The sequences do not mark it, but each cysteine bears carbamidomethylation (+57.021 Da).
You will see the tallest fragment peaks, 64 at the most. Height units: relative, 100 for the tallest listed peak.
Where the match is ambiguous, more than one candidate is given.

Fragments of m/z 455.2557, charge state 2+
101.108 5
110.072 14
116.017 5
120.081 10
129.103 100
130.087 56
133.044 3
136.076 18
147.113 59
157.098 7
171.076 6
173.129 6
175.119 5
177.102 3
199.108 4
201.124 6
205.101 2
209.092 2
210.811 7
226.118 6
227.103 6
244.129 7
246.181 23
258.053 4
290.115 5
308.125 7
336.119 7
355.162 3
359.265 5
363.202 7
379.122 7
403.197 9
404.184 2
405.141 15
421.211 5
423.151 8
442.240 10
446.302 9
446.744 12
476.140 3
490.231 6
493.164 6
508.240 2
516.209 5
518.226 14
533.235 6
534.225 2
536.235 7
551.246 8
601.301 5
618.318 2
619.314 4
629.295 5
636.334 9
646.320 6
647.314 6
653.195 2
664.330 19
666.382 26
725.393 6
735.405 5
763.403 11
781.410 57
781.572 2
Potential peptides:
1. KDGYSLVK (almost certain)
Formula: C41H68N10O13
Monoisotopic mass: 908.4967 Da
Mass error: +0.1 ppm
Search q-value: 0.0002
Source protein: Polysaccharide deacetylase (CD630_32480, Q17ZZ1)
Residues: 225-232
Protein's organism: Clostridioides difficile
Precursor neutral mass: 908.497 Da
Order taken from the database: G3-Y4
Assignments: 101.108 [a1]; 129.103 [y1-H2O]; 130.087 [y1-NH3]; 136.076 [immonium Y]; 147.113 [y1]; 173.129 [int(SL-CO)]; 201.124 [int(SL)]; 226.118 [b2-H2O]; 227.103 [b2-NH3]; 244.129 [b2]; 246.181 [y2]; 290.115 [int(GYS-H2O)]; 308.125 [int(GYS)]; 336.119 [int(DGY)]; 359.265 [y3]; 421.211 [int(GYSL)]; 423.151 [int(DGYS)]; 446.302 [y4]; 446.744 [p-NH3 2+]; 533.235 [b5-H2O]; 534.225 [b5-NH3]; 551.246 [b5]; 636.334 [a6]; 646.320 [b6-H2O]; 664.330 [b6]; 666.382 [y6]; 735.405 [a7]; 763.403 [b7]; 781.410 [y7]

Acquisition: Source organism: Clostridioides difficile 630. The sample: strain: 630; material: spores; extract: total spore proteins, urea 8 M. The proteins had been digested by trypsin. The instrument in this experiment was Q Exactive HF; ions were fragmented by HCD.